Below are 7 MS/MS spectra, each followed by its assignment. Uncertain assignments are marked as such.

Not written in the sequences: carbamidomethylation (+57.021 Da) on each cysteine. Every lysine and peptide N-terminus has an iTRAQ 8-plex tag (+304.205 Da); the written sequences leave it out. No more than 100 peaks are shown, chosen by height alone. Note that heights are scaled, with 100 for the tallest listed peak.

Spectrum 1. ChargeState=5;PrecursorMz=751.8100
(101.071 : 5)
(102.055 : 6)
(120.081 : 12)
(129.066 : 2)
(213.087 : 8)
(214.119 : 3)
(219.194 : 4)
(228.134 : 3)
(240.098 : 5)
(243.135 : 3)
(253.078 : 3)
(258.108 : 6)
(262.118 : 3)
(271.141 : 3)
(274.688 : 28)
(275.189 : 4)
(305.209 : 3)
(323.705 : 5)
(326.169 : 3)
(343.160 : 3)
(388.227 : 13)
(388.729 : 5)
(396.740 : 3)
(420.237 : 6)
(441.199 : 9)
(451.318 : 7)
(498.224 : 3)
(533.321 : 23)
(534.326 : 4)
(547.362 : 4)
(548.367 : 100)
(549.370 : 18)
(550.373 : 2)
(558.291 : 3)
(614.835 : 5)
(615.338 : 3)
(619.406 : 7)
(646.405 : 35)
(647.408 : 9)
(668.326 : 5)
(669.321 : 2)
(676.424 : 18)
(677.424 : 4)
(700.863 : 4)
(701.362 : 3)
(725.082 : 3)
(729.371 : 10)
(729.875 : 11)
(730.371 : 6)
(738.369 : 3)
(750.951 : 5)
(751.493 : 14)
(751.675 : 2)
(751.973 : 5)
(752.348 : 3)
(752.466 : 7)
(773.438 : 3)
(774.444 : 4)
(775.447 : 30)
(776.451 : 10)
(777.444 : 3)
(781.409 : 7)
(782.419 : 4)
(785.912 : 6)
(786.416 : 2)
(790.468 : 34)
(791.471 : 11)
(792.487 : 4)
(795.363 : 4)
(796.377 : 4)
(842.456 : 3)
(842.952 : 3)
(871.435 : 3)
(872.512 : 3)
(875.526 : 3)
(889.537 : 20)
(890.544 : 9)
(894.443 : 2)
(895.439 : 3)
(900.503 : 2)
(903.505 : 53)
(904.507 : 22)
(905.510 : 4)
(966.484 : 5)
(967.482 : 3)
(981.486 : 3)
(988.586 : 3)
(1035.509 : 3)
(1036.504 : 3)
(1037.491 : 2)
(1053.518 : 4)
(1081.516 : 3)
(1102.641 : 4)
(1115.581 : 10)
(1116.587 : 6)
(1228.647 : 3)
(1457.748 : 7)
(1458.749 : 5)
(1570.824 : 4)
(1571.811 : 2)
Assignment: DLLEQPDIDGGLIGGASLTADFFNVVNGAPK at M+3
ID confidence: probable, 95%
Modifications: only the fixed ones | Molecular formula: C154[13C]14H267N41[15N]2O53 | Monoisotopic mass: 3750.9930 Da | Protein: Triosephosphate isomerase (PTTT1_LOCUS40567, A0A8J9T2Y1) | Protein positions: 238-268
Interpreted peaks: 101.07 immonium Q, 102.06 immonium E, 129.07 int(GA), 213.09 int(PD), 214.12 int(NV), 228.13 int(GGL), 240.10 int(EQ-H2O), 243.14 int(LE), 258.11 int(EQ), 262.12 int(FN), 271.14 int(VNG), 274.69 y2++, 275.19 y2++ iso1, 305.21 tag ion, 326.17 int(PDI), 343.16 int(IDGG), 420.24 b1, 441.20 int(PDID), 451.32 y1, 533.32 b2, 534.33 b2 iso1, 548.37 y2, 549.37 y2 iso1, 550.37 y2 iso2, 619.41 y3, 646.41 b3, 647.41 b3 iso1, 676.42 y4, 677.42 y4 iso1, 773.44 y5-NH3, 774.44 y5-NH3 iso1, 775.45 b4, 776.45 b4 iso1, 790.47 y5, 791.47 y5 iso1, 842.46 y13++, 842.95 y13++ iso1, 872.51 y6-NH3, 889.54 y6, 890.54 y6 iso1, 903.51 b5, 904.51 b5 iso1, 905.51 b5 iso2, 1102.64 y8, 1115.58 b7, 1116.59 b7 iso1, 1457.75 b11, 1458.75 b11 iso1, 1570.82 b12

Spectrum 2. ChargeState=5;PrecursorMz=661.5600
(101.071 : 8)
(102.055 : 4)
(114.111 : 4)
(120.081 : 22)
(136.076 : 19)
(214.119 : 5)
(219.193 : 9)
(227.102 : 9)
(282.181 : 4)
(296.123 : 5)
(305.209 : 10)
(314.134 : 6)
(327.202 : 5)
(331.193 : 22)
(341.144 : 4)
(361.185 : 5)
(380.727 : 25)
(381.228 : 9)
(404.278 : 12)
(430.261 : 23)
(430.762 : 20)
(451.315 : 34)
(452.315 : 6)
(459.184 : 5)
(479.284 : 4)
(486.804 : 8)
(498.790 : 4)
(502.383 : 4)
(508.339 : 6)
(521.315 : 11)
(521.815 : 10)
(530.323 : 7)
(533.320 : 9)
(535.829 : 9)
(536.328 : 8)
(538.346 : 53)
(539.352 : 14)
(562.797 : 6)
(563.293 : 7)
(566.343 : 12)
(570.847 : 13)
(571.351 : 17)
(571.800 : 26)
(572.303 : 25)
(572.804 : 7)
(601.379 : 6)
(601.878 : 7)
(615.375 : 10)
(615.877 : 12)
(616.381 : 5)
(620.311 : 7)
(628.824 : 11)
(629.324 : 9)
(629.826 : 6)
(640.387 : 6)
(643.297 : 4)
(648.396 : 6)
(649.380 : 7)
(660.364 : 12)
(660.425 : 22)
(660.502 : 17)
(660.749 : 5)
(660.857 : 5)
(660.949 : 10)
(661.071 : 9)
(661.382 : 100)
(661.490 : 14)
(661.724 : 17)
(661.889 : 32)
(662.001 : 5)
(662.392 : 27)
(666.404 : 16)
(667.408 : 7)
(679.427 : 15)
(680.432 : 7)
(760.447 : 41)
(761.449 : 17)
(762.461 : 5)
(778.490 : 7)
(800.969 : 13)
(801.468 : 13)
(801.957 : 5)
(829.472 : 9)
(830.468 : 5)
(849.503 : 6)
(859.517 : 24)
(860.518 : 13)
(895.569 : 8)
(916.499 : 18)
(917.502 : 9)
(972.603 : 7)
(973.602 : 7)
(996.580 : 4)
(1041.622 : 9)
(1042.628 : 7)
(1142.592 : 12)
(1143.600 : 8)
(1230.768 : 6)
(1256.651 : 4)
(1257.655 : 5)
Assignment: VEQVVLSVALSNGAEFVNPESYQSK at M+1
ID confidence: favoured, 75%
Also possible: VEQVVLSVALSN(+0.98)GAEFVNPESYQSK (outside chance, 25%)
Either deamidation, or the instrument picked a heavier isotope.
Protein: Uncharacterized protein (PTTT1_LOCUS39119, A0A8J9X569) | Protein positions: 295-319
Interpreted peaks for the first candidate: 101.07 immonium Q, 102.06 immonium E, 114.11 reporter ion, 136.08 immonium Y, 214.12 int(VN), 227.10 int(PE), 296.12 int(PES-H2O), 305.21 tag ion, 314.13 int(PES), 327.20 int(QVV), 341.14 int(NPE), 361.19 int(FVN), 404.28 b1, 451.32 y1, 452.32 y1 iso1, 521.32 y2-NH3, 533.32 b2, 538.35 y2, 539.35 y2 iso1, 562.80 y7-H2O++, 563.29 y7-NH3++, 571.80 y7++, 572.30 y7++ iso1, 572.80 y7++ iso2, 620.31 y8-NH3++, 628.82 y8++, 629.32 y8++ iso1, 629.83 y8++ iso2, 648.40 y3-H2O, 649.38 y3-NH3, 666.40 y3, 667.41 y3 iso1, 760.45 b4, 761.45 b4 iso1, 829.47 y4, 830.47 y4 iso1, 859.52 b5, 860.52 b5 iso1, 916.50 y5, 917.50 y5 iso1, 972.60 b6, 973.60 b6 iso1, 1041.62 b7-H2O, 1042.63 b7-H2O iso1, 1142.59 y7, 1143.60 y7 iso1

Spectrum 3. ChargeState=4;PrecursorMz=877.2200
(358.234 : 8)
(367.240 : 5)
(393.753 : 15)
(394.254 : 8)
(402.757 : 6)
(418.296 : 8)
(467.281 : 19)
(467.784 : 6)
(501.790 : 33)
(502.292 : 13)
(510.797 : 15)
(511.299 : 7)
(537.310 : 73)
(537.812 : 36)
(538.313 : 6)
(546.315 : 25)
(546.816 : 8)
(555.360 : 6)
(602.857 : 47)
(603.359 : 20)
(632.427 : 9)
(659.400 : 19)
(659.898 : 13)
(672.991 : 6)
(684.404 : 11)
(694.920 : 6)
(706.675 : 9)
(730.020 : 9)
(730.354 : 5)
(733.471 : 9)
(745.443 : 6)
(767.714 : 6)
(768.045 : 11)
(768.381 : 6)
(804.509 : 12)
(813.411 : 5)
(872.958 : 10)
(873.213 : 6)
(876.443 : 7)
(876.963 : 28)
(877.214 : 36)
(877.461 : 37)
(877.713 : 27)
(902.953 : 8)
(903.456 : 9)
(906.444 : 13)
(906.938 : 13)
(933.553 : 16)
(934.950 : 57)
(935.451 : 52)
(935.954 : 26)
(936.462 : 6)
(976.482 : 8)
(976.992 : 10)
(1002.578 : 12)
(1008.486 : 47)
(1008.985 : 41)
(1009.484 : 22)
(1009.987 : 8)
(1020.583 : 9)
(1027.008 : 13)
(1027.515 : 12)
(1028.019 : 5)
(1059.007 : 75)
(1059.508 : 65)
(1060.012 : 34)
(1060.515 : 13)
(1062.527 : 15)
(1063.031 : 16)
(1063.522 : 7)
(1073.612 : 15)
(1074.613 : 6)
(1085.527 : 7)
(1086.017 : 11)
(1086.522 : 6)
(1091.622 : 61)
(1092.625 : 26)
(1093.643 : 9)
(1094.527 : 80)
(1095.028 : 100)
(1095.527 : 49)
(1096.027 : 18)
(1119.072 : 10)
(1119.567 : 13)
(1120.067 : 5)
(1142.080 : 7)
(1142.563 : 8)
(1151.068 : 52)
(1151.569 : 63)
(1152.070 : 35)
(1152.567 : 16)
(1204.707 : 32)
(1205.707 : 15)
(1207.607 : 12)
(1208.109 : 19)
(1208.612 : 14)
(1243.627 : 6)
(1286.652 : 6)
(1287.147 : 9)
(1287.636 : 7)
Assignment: LTLTAESAILATFGGETHRIDGM(+15.99)DEPLGLR at M+1
ID confidence: probable, 95%
Modifications: oxidation on M23 | Molecular formula: C145[13C]7H250N41[15N]O50S | Monoisotopic mass: 3503.8237 Da | Protein: Acetyl-coa carboxylase (ACC1, B7G7S4) | Protein positions: 683-712
Interpreted peaks: 418.30 b1, 555.36 y5, 632.43 b3, 684.40 y6, 730.02 y20+++, 730.35 y20+++ iso1, 733.47 b4, 767.71 y21+++, 768.05 y21+++ iso1, 768.38 y21+++ iso2, 804.51 b5, 813.41 y14++, 876.96 p++++, 877.21 p++++ iso1, 877.46 p++++ iso2, 877.71 p++++ iso3, 902.95 y17-CH4SO++, 903.46 y17-CH4SO++ iso1, 906.44 y16++, 906.94 y16++ iso1, 933.55 b6, 934.95 y17++, 935.45 y17++ iso1, 935.95 y17++ iso2, 936.46 y17++ iso3, 976.48 y18-CH4SO++, 976.99 y18-CH4SO++ iso1, 1002.58 b7-H2O, 1008.49 y18++, 1008.99 y18++ iso1, 1009.48 y18++ iso2, 1009.99 y18++ iso3, 1020.58 b7, 1027.01 y19-CH4SO++, 1027.52 y19-CH4SO++ iso1, 1028.02 y19-CH4SO++ iso2, 1059.01 y19++, 1059.51 y19++ iso1, 1060.01 y19++ iso2, 1060.52 y19++ iso3, 1062.53 y20-CH4SO++, 1063.03 y20-CH4SO++ iso1, 1073.61 b8-H2O, 1074.61 b8-H2O iso1, 1085.53 y20-H2O++, 1086.02 y20-NH3++, 1086.52 y20-NH3++ iso1, 1091.62 b8, 1092.63 b8 iso1, 1094.53 y20++, 1095.03 y20++ iso1, 1095.53 y20++ iso2, 1096.03 y20++ iso3, 1119.07 y21-CH4SO++, 1119.57 y21-CH4SO++ iso1, 1120.07 y21-CH4SO++ iso2, 1142.08 y21-H2O++, 1142.56 y21-NH3++, 1151.07 y21++, 1151.57 y21++ iso1, 1152.07 y21++ iso2, 1152.57 y21++ iso3, 1204.71 b9, 1205.71 b9 iso1, 1207.61 y22++, 1208.11 y22++ iso1, 1208.61 y22++ iso2, 1286.65 y24++, 1287.15 y24++ iso1

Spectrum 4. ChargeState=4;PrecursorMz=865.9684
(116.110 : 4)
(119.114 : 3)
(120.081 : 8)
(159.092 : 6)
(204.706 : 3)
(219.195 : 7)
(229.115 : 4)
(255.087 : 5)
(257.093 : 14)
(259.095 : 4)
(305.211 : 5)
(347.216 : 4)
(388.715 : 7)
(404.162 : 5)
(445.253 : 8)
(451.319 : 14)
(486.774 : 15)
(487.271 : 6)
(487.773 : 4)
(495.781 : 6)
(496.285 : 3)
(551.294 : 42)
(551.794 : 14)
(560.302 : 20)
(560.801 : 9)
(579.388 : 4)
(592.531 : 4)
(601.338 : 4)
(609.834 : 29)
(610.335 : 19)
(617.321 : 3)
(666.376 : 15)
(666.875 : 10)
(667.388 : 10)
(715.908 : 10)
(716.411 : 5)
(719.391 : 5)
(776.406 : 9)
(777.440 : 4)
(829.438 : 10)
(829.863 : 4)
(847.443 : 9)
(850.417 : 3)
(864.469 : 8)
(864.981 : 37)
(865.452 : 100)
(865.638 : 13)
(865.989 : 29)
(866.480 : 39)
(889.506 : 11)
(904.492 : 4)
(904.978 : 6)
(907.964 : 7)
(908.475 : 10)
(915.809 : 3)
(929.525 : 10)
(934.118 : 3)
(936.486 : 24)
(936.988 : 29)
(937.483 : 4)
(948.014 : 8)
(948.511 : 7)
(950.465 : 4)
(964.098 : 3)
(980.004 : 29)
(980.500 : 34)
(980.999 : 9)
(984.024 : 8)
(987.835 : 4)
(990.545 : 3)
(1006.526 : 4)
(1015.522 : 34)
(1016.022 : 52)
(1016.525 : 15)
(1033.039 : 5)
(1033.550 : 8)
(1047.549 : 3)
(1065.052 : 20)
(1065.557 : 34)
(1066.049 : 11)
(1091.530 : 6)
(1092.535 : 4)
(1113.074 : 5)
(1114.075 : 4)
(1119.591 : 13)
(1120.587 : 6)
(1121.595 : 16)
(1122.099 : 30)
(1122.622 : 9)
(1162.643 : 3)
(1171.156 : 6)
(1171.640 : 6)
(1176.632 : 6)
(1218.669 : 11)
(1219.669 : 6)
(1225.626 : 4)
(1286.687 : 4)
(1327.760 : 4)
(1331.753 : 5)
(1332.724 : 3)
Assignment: SGAAQGLTEVLVASGSAVVDDAM(+15.99)RNEILPLR at M+1
ID confidence: probable, 85%
Also possible: SGAAQGLTEVLVASGSAVVDDAMRNEILP(+15.99)LR at M+1 (outside chance, 5%)
Same sequence; the site is what is uncertain.
Modifications: oxidation on M23 | Molecular formula: C140[13C]7H251N42[15N]O50S | Monoisotopic mass: 3458.8346 Da | Protein: Stalled ribosome sensor GCN1-like HEAT repeats region domain-containing protein (PTTT1_LOCUS16449, A0A8J9T3B6) | Protein positions: 72-102
Interpreted peaks for the first candidate: 116.11 reporter ion, 119.11 reporter ion, 305.21 tag ion, 719.39 b5, 776.41 b6, 889.51 b7, 907.96 y16++, 936.49 y17++, 936.99 y17++ iso1, 937.48 y17++ iso2, 980.00 y18++, 980.50 y18++ iso1, 981.00 y18++ iso2, 990.55 b8, 1006.53 y19-H2O++, 1015.52 y19++, 1016.02 y19++ iso1, 1016.53 y19++ iso2, 1065.05 y20++, 1065.56 y20++ iso1, 1113.07 y21-NH3++, 1119.59 b9, 1120.59 b9 iso1, 1121.60 y21++, 1122.10 y21++ iso1, 1218.67 b10, 1219.67 b10 iso1, 1331.75 b11

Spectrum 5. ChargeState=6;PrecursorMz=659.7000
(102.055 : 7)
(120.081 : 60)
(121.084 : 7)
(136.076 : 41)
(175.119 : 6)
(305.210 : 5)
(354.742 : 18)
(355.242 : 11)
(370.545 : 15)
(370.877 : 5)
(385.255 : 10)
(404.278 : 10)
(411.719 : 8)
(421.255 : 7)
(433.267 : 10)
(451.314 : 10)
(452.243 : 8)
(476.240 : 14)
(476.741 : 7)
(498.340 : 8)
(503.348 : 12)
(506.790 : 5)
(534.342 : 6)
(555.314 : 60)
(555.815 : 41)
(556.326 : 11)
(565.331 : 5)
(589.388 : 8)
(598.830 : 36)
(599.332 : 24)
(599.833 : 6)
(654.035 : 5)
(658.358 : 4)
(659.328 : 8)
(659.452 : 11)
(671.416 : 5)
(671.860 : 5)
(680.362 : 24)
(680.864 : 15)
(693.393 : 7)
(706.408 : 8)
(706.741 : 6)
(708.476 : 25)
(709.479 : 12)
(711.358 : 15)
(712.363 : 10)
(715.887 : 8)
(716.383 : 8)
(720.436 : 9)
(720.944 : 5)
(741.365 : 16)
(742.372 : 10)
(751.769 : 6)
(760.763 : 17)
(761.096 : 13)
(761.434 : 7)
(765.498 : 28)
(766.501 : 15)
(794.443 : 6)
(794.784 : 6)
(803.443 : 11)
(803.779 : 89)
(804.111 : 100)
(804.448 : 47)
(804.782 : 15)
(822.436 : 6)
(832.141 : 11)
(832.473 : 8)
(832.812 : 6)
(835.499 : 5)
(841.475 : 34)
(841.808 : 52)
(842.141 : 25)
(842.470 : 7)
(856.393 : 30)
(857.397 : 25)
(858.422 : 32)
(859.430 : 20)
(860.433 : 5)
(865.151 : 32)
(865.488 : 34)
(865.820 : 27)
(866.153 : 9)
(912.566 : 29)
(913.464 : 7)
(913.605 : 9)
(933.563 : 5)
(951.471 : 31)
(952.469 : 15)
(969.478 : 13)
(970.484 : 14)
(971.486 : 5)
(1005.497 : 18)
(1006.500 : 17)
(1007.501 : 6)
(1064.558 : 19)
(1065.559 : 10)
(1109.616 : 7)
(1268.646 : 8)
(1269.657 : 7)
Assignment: VVLEKFDIELAHGGYELAYSPVNQHIFVR at M+1
ID confidence: secure, 99%
Modifications: only the fixed ones | Molecular formula: C170[13C]14H283N45[15N]2O49 | Monoisotopic mass: 3951.1508 Da | Protein: Iron starvation induced protein (ISIP1, B7GA90) | Protein positions: 212-240
Interpreted peaks: 102.06 immonium E, 136.08 immonium Y, 175.12 y1, 305.21 tag ion, 370.55 y9+++, 370.88 y9+++ iso1, 404.28 b1, 421.26 y3, 503.35 b2, 506.79 y8++, 534.34 y4, 555.31 y9++, 555.82 y9++ iso1, 589.39 b5++, 598.83 y10++, 599.33 y10++ iso1, 599.83 y10++ iso2, 671.86 y11-NH3++, 680.36 y11++, 680.86 y11++ iso1, 706.41 b14+++, 706.74 b14+++ iso1, 715.89 y12++, 716.38 y12++ iso1, 720.44 b7++, 720.94 b7++ iso1, 760.76 b15+++, 761.10 b15+++ iso1, 761.43 b15+++ iso2, 803.78 b16+++, 804.11 b16+++ iso1, 804.45 b16+++ iso2, 804.78 b16+++ iso3, 841.48 b17+++, 841.81 b17+++ iso1, 842.14 b17+++ iso2, 842.47 b17+++ iso3, 865.15 b18+++, 865.49 b18+++ iso1, 865.82 b18+++ iso2, 866.15 b18+++ iso3, 933.56 b11++, 1109.62 y9

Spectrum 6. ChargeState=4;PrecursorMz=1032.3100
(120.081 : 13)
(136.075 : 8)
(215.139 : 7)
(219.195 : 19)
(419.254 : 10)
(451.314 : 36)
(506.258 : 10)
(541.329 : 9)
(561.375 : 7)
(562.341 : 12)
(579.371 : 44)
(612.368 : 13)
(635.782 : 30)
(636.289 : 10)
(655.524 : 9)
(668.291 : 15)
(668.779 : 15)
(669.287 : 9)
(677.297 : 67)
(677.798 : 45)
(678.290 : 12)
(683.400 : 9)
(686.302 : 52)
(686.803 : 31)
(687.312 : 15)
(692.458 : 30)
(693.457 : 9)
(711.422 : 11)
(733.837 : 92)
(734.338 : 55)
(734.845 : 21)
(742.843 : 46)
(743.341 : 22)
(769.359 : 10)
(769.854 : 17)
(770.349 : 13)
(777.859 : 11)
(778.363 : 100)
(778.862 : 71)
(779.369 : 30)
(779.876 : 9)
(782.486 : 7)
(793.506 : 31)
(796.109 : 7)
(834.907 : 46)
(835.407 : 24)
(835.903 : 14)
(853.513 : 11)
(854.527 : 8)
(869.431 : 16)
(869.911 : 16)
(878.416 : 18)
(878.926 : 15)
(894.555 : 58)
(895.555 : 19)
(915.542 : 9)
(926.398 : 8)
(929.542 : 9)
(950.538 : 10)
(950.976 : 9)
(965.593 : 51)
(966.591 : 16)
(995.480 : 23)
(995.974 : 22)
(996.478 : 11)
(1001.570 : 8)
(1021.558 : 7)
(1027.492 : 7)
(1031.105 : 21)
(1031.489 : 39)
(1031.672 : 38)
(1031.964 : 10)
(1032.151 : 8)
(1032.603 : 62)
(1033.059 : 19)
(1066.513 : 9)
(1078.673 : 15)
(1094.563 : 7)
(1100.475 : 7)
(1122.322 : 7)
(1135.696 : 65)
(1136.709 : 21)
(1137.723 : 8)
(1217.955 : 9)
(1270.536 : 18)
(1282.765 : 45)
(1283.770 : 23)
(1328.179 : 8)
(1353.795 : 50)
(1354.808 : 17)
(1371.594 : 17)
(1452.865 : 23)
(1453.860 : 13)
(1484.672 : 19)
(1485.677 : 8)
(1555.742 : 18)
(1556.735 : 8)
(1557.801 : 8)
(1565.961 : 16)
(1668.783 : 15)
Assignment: NASSDM(+15.99)TNETLAISYAAAVGSALLVAFGLATTIQK at M+2
ID confidence: secure, 99%
Modifications: oxidation on M6 | Molecular formula: C167[13C]14H299N45[15N]2O59S | Monoisotopic mass: 4123.1972 Da | Protein: Sidoreflexin (PTTT1_LOCUS8710, A0A8J9SXF3) | Protein positions: 130-164
Interpreted peaks: 136.08 immonium Y, 419.25 b1, 451.31 y1, 562.34 y2-NH3, 579.37 y2, 692.46 y3, 693.46 y3 iso1, 793.51 y4, 894.56 y5, 895.56 y5 iso1, 965.59 y6, 966.59 y6 iso1, 1078.67 y7, 1135.70 y8, 1136.71 y8 iso1, 1270.54 b9, 1282.77 y9, 1283.77 y9 iso1, 1353.80 y10, 1354.81 y10 iso1, 1371.59 b10, 1452.87 y11, 1453.86 y11 iso1, 1484.67 b11, 1485.68 b11 iso1, 1555.74 b12, 1556.74 b12 iso1, 1565.96 y12, 1668.78 b13

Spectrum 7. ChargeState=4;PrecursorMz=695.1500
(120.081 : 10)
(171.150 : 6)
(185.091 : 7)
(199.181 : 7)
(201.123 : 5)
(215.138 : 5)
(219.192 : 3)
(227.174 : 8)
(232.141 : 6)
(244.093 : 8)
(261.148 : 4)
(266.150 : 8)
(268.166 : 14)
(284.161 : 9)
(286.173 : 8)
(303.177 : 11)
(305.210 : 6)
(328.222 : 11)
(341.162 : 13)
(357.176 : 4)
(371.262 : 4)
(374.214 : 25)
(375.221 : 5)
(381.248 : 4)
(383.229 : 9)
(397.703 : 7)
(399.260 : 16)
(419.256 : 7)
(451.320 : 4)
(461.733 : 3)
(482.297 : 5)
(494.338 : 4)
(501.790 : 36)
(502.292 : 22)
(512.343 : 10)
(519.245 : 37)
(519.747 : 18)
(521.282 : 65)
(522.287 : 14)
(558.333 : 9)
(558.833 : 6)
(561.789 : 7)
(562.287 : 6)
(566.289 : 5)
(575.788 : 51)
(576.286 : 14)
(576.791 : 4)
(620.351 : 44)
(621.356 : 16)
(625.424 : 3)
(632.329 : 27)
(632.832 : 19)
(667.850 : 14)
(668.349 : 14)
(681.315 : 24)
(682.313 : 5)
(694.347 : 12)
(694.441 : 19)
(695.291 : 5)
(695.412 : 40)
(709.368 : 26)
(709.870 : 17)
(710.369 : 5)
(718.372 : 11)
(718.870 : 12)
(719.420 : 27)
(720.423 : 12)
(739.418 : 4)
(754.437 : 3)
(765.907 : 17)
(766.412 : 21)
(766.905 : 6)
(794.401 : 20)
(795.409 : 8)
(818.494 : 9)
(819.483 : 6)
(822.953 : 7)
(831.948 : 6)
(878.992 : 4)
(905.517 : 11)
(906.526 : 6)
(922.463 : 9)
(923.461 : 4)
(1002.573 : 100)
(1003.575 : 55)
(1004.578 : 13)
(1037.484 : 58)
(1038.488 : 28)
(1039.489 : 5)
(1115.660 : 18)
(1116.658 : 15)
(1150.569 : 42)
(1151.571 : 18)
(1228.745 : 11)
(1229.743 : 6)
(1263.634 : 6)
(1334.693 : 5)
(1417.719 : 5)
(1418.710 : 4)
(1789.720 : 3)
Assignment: NM(+15.99)DLQDIIATLILPSVVVFAAGR at M+1
ID confidence: secure, 99%
Modifications: oxidation on M2 | Molecular formula: C118[13C]7H210N31[15N]O36S | Monoisotopic mass: 2775.5511 Da | Protein: Uncharacterized protein (PTTT1_LOCUS32942, A0A8J9T9E1) | Protein positions: 165-187
Interpreted peaks: 185.09 int(PS), 199.18 int(II-CO), 215.14 int(TL), 227.17 int(II), 232.14 y2, 244.09 int(QD), 261.15 y5++, 266.15 int(PSV-H2O), 284.16 int(PSV), 303.18 y3, 305.21 tag ion, 328.22 int(TLI), 357.18 int(DLQ), 374.21 y4, 375.22 y4 iso1, 383.23 int(PSVV), 399.26 int(IIAT), 419.26 b1, 482.30 int(PSVVV), 501.79 y10++, 502.29 b2-CH4SO, 521.28 y5, 522.29 y5 iso1, 558.33 y11++, 558.83 y11++ iso1, 566.29 b2, 620.35 y6, 621.36 y6 iso1, 681.32 b3, 682.31 b3 iso1, 719.42 y7, 720.42 y7 iso1, 766.41 a4, 794.40 b4, 795.41 b4 iso1, 818.49 y8, 905.52 y9, 906.53 y9 iso1, 922.46 b5, 923.46 b5 iso1, 1002.57 y10, 1003.58 y10 iso1, 1004.58 y10 iso2, 1037.48 b6, 1038.49 b6 iso1, 1039.49 b6 iso2, 1115.66 y11, 1116.66 y11 iso1, 1150.57 b7, 1151.57 b7 iso1, 1228.75 y12, 1229.74 y12 iso1, 1334.69 b9, 1417.72 b10-H2O

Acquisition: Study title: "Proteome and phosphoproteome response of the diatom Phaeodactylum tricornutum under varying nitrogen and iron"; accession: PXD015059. Species sampled: Phaeodactylum tricornutum. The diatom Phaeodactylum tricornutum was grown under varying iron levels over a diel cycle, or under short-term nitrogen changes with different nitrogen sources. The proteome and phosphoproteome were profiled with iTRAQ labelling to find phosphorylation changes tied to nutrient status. The digest was prepared with trypsin. Instrument of acquisition: LTQ Orbitrap Velos.